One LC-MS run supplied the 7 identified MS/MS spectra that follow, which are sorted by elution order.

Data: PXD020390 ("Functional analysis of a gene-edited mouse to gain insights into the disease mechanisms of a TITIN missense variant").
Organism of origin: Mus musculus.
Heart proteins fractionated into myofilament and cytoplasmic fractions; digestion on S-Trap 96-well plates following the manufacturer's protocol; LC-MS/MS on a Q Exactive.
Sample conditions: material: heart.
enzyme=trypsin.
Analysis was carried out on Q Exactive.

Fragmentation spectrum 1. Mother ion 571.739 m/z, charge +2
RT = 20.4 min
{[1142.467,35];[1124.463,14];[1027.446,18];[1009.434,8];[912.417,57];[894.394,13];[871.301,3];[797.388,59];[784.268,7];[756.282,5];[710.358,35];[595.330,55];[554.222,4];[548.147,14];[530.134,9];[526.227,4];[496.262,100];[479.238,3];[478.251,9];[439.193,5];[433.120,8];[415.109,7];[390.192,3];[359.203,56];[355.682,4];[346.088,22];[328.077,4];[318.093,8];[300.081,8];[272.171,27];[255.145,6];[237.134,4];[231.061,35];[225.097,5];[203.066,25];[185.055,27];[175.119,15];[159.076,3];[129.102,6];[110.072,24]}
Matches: {"DDDSDVHSPR": "very strong"}
Bonds covered: 9 of 9
Order not shown by the fragments: none
Interpreted peaks:
{[1142.467,35] "prec+";[1124.463,14] "none";[1027.446,18] "y9+";[1009.434,8] "y9-H2O+";[912.417,57] "y8+";[894.394,13] "none";[871.301,3] "b8+";[797.388,59] "y7+";[784.268,7] "b7+";[756.282,5] "a7+";[710.358,35] "y6+";[595.330,55] "y5+";[554.222,4] "none";[548.147,14] "b5+";[530.134,9] "b5-H2O+";[526.227,4] "none";[496.262,100] "y4+";[479.238,3] "y4-NH3+";[478.251,9] "y4-H2O+";[439.193,5] "int. SDVH";[433.120,8] "b4+";[415.109,7] "b4-H2O+";[390.192,3] "y7-H2O++";[359.203,56] "y3+";[355.682,4] "y6++";[346.088,22] "b3+";[328.077,4] "b3-H2O+";[318.093,8] "a3+";[300.081,8] "none";[272.171,27] "y2+";[255.145,6] "y2-NH3+";[237.134,4] "int. VH";[231.061,35] "b2+";[225.097,5] "int. HS";[203.066,25] "a2+";[185.055,27] "none";[175.119,15] "y1+";[159.076,3] "none";[129.102,6] "none";[110.072,24] "imm(H)"}

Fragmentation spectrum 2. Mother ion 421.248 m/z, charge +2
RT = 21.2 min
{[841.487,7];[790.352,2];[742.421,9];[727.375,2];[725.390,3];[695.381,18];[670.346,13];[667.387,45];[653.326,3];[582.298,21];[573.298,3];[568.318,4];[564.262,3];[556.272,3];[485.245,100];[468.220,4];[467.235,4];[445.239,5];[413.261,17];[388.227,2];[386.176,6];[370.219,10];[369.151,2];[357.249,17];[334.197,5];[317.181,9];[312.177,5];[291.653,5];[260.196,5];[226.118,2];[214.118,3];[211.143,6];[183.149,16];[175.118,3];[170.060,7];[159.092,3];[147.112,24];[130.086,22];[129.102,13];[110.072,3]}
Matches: {"VNRDPIK": "very strong"}
Bonds covered: 6 of 6
Order not shown by the fragments: none
Interpreted peaks:
{[841.487,7] "prec+";[790.352,2] "none";[742.421,9] "y6+";[727.375,2] "none";[725.390,3] "y6-NH3+";[695.381,18] "b6+";[670.346,13] "none";[667.387,45] "a6+";[653.326,3] "none";[582.298,21] "b5+";[573.298,3] "none";[568.318,4] "none";[564.262,3] "none";[556.272,3] "none";[485.245,100] "b4+";[468.220,4] "b4-NH3+";[467.235,4] "b4-H2O+";[445.239,5] "none";[413.261,17] "none";[388.227,2] "none";[386.176,6] "int. NRD";[370.219,10] "b3+";[369.151,2] "none";[357.249,17] "y3+";[334.197,5] "none";[317.181,9] "none";[312.177,5] "none";[291.653,5] "b5++";[260.196,5] "y2+";[226.118,2] "none";[214.118,3] "b2+";[211.143,6] "int. PI";[183.149,16] "int. PI-CO";[175.118,3] "none";[170.060,7] "none";[159.092,3] "none";[147.112,24] "y1+";[130.086,22] "y1-NH3+";[129.102,13] "y1-H2O+";[110.072,3] "none"}

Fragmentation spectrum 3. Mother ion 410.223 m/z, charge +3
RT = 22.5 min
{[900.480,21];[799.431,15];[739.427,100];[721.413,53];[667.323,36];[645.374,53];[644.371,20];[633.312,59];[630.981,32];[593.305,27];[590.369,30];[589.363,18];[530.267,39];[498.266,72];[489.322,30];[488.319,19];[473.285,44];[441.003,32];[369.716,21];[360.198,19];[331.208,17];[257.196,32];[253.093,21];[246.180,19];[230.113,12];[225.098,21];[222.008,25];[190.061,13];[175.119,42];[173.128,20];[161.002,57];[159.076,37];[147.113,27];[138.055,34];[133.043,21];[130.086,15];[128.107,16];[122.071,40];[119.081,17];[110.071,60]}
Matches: {"VTQTSTIHDVK": "very strong"}
Bonds covered: 5 of 10
Order not shown by the fragments: V1-Q3, S5-I7, H8-D9
Interpreted peaks:
{[900.480,21] "y8+";[799.431,15] "y7+";[739.427,100] "none";[721.413,53] "none";[667.323,36] "none";[645.374,53] "none";[644.371,20] "none";[633.312,59] "none";[630.981,32] "none";[593.305,27] "none";[590.369,30] "none";[589.363,18] "none";[530.267,39] "none";[498.266,72] "y4+";[489.322,30] "none";[488.319,19] "none";[473.285,44] "none";[441.003,32] "none";[369.716,21] "none";[360.198,19] "none";[331.208,17] "none";[257.196,32] "none";[253.093,21] "none";[246.180,19] "y2+";[230.113,12] "none";[225.098,21] "none";[222.008,25] "none";[190.061,13] "none";[175.119,42] "none";[173.128,20] "a2+";[161.002,57] "none";[159.076,37] "none";[147.113,27] "y1+";[138.055,34] "none";[133.043,21] "none";[130.086,15] "y1-NH3+";[128.107,16] "none";[122.071,40] "none";[119.081,17] "none";[110.071,60] "imm(H)"}

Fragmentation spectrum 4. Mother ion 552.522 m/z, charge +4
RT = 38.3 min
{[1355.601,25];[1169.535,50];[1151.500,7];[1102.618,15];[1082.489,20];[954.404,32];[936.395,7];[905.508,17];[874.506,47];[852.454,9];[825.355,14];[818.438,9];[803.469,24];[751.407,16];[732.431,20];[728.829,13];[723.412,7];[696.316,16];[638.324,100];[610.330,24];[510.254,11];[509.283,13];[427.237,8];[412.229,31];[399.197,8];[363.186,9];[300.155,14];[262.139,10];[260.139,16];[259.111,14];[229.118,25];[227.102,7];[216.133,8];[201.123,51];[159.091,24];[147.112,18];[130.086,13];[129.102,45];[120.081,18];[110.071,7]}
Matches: {"GRPTPEITWSKEEGEFTDK": "very strong"}
Bonds covered: 14 of 18
Order not shown by the fragments: G1-T4, G14-E15
Interpreted peaks:
{[1355.601,25] "y11+";[1169.535,50] "y10+";[1151.500,7] "none";[1102.618,15] "none";[1082.489,20] "y9+";[954.404,32] "y8+";[936.395,7] "y8-H2O+";[905.508,17] "none";[874.506,47] "none";[852.454,9] "b8+";[825.355,14] "y7+";[818.438,9] "none";[803.469,24] "none";[751.407,16] "b7+";[732.431,20] "none";[728.829,13] "y12++";[723.412,7] "a7+";[696.316,16] "y6+";[638.324,100] "b6+";[610.330,24] "a6+";[510.254,11] "y4+";[509.283,13] "b5+";[427.237,8] "none";[412.229,31] "b4+";[399.197,8] "none";[363.186,9] "y3+";[300.155,14] "none";[262.139,10] "y2+";[260.139,16] "none";[259.111,14] "none";[229.118,25] "none";[227.102,7] "int. PE";[216.133,8] "int. SK";[201.123,51] "none";[159.091,24] "imm(W)";[147.112,18] "y1+";[130.086,13] "y1-NH3+";[129.102,45] "y1-H2O+";[120.081,18] "imm(F)";[110.071,7] "none"}

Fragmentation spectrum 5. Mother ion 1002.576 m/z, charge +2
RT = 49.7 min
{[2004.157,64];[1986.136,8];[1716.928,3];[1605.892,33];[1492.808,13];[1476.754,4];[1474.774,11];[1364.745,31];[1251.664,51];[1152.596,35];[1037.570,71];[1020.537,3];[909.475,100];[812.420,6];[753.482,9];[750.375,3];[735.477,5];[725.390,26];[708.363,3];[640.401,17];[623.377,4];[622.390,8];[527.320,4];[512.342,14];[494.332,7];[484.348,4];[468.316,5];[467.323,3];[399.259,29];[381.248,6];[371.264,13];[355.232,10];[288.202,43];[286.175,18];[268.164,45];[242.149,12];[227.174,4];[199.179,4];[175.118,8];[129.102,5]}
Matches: {"ATLILQIVDKPSPPQDIR": "very strong"}
Bonds covered: 12 of 17
Order not shown by the fragments: A1-L3, P13-D16
Interpreted peaks:
{[2004.157,64] "none";[1986.136,8] "none";[1716.928,3] "none";[1605.892,33] "y14+";[1492.808,13] "y13+";[1476.754,4] "none";[1474.774,11] "none";[1364.745,31] "y12+";[1251.664,51] "y11+";[1152.596,35] "y10+";[1037.570,71] "y9+";[1020.537,3] "y9-NH3+";[909.475,100] "y8+";[812.420,6] "y7+";[753.482,9] "b7+";[750.375,3] "none";[735.477,5] "b7-H2O+";[725.390,26] "y6+";[708.363,3] "y6-NH3+";[640.401,17] "b6+";[623.377,4] "b6-NH3+";[622.390,8] "b6-H2O+";[527.320,4] "none";[512.342,14] "b5+";[494.332,7] "b5-H2O+";[484.348,4] "a5+";[468.316,5] "int. LILQ";[467.323,3] "none";[399.259,29] "b4+";[381.248,6] "b4-H2O+";[371.264,13] "a4+";[355.232,10] "int. ILQ";[288.202,43] "y2+";[286.175,18] "b3+";[268.164,45] "b3-H2O+";[242.149,12] "int. LQ";[227.174,4] "int. LI";[199.179,4] "int. LI-CO";[175.118,8] "y1+";[129.102,5] "none"}

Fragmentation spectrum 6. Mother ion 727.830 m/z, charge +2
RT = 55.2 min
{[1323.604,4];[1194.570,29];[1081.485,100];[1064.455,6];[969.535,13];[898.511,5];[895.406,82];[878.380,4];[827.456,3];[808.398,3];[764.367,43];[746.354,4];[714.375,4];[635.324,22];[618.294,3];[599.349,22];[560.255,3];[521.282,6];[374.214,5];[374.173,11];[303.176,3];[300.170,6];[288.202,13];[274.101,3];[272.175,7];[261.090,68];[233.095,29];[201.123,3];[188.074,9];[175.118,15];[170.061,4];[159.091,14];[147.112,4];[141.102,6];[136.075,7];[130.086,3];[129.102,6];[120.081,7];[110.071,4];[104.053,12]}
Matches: {"MEIWMENFAQR": "very strong"}
Bonds covered: 10 of 10
Order not shown by the fragments: none
Interpreted peaks:
{[1323.604,4] "y10+";[1194.570,29] "y9+";[1081.485,100] "y8+";[1064.455,6] "y8-NH3+";[969.535,13] "none";[898.511,5] "none";[895.406,82] "y7+";[878.380,4] "y7-NH3+";[827.456,3] "none";[808.398,3] "none";[764.367,43] "y6+";[746.354,4] "y6-H2O+";[714.375,4] "none";[635.324,22] "y5+";[618.294,3] "y5-NH3+";[599.349,22] "none";[560.255,3] "b4+";[521.282,6] "y4+";[374.214,5] "y3+";[374.173,11] "b3+";[303.176,3] "y2+";[300.170,6] "int. IW";[288.202,13] "none";[274.101,3] "none";[272.175,7] "int. IW-CO";[261.090,68] "b2+";[233.095,29] "a2+";[201.123,3] "none";[188.074,9] "none";[175.118,15] "y1+";[170.061,4] "none";[159.091,14] "imm(W)";[147.112,4] "none";[141.102,6] "none";[136.075,7] "none";[130.086,3] "none";[129.102,6] "none";[120.081,7] "imm(F)";[110.071,4] "none";[104.053,12] "imm(M)"}
Further peaks fit a co-eluting peptide: ISDAVAALDPVDLR, 2+, precursor 727.90. Ions: 201.12 [b2+] | 288.20 [y2+] | 599.35 [y5+] | 714.38 [y6+] | 827.46 [y7+] | 969.54 [y9+]

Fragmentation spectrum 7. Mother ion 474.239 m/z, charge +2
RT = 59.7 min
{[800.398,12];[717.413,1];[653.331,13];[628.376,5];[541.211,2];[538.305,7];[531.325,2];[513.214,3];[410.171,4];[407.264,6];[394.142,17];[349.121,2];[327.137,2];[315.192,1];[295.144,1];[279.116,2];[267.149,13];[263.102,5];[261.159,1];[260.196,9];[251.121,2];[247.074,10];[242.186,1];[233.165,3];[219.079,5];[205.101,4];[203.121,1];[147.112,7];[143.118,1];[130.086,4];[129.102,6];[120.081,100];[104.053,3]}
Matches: {"FFDMFLK": "very strong"}
Bonds covered: 6 of 6
Order not shown by the fragments: none
Interpreted peaks:
{[800.398,12] "y6+";[717.413,1] "none";[653.331,13] "y5+";[628.376,5] "none";[541.211,2] "b4+";[538.305,7] "y4+";[531.325,2] "none";[513.214,3] "a4+";[410.171,4] "b3+";[407.264,6] "y3+";[394.142,17] "int. FDM";[349.121,2] "none";[327.137,2] "none";[315.192,1] "none";[295.144,1] "b2+";[279.116,2] "int. MF";[267.149,13] "a2+";[263.102,5] "int. FD";[261.159,1] "int. FL";[260.196,9] "y2+";[251.121,2] "int. MF-CO";[247.074,10] "int. DM";[242.186,1] "y2-H2O+";[233.165,3] "int. FL-CO";[219.079,5] "int. DM-CO";[205.101,4] "none";[203.121,1] "none";[147.112,7] "y1+";[143.118,1] "none";[130.086,4] "y1-NH3+";[129.102,6] "y1-H2O+";[120.081,100] "imm(F)";[104.053,3] "imm(M)"}